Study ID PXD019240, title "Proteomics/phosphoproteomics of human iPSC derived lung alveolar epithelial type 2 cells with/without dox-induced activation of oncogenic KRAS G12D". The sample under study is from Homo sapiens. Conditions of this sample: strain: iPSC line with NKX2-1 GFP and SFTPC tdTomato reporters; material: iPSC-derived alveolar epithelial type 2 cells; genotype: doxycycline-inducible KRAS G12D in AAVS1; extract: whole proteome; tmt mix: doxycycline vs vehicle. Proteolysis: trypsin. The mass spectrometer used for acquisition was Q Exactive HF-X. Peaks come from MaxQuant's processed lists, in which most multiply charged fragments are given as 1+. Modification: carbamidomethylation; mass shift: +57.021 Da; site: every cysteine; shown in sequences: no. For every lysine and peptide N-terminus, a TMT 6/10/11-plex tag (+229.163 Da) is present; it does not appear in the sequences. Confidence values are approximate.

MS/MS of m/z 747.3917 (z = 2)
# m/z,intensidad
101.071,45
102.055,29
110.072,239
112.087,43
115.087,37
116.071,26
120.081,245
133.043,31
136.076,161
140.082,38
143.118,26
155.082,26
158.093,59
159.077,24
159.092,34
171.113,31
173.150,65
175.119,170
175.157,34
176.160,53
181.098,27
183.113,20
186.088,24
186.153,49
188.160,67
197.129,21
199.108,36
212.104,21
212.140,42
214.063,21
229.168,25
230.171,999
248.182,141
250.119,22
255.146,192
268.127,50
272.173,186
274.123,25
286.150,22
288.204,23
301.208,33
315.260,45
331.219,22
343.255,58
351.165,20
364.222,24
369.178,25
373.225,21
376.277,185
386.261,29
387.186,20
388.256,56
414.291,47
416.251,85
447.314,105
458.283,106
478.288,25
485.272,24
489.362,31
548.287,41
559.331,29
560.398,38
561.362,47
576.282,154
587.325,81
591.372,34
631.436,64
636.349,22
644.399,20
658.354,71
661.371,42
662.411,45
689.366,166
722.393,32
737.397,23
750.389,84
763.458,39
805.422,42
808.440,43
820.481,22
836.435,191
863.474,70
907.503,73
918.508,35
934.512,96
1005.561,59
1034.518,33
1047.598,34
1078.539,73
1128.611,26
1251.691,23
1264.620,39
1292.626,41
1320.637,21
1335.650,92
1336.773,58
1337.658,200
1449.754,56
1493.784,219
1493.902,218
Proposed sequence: WCLFPTSTPR, probability 99%
Modifications: only the fixed ones; Chemical formula: C66[13C]4H105N16[15N]O17S; Precursor error: -0.7 ppm; Share of listed intensity explained: 44%; Bonds covered: 6 of 9; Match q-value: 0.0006; Source protein: Bifunctional arginine demethylase and lysyl-hydroxylase JMJD6 (JMJD6, Q6NYC1); Residues: 206-215; Taxon: Homo sapiens; Precursor neutral mass: 1492.769 Da; Order taken from the database: P5-T8
Interpreted peaks:
112.087	R-17 immonium
120.081	F immonium
133.043	C(cam) immonium
158.093	y(1)-17
159.092	W immonium
175.119	y(1)
230.171	cleaved tag
255.146	y(2)-17
272.173	y(2)
387.186	PTST internal
388.256	a(1)
416.251	b(1)
548.287	a(2)
576.282	b(2)
658.354	y(6)
661.371	a(3)
689.366	b(3)
805.422	y(7)
808.440	a(4)
836.435	b(4)
918.508	y(8)
1078.539	y(9)
1493.784	p